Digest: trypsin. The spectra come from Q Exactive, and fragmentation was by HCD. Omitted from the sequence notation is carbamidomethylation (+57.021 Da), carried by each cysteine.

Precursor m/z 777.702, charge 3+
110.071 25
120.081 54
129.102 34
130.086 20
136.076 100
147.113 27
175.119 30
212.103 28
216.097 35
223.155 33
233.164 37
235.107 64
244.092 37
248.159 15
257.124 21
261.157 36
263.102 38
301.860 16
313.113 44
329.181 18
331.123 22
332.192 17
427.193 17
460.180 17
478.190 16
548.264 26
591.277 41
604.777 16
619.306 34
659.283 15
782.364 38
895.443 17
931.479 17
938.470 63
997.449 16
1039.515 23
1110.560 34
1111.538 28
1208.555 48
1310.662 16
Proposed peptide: DFSQLIQQYPNSQYATDANK, probability 0.99
Calculated mass: 2330.0815 Da; Bond coverage: 11 of 19; Precursor neutral mass: 2330.084 Da; Residues whose order the peaks leave open: D1-F2, S3-Q4, I6-Y9, P10-N11, S12-Q13, T16-D17
What each peak is:
120.081  F immonium
129.102  y1-H2O
130.086  y1-NH3
136.076  Y immonium
147.113  y1
212.103  int(PN)
216.097  int(SQ)
235.107  a2
257.124  int(QQ)
261.157  y2
263.102  b2
329.181  int(SQL)
332.192  y3
427.193  int(PNSQ)
460.180  b4-H2O
478.190  b4
548.264  y5
591.277  b5
604.777  y11++
619.306  y6
782.364  y7
997.449  y9
1208.555  y11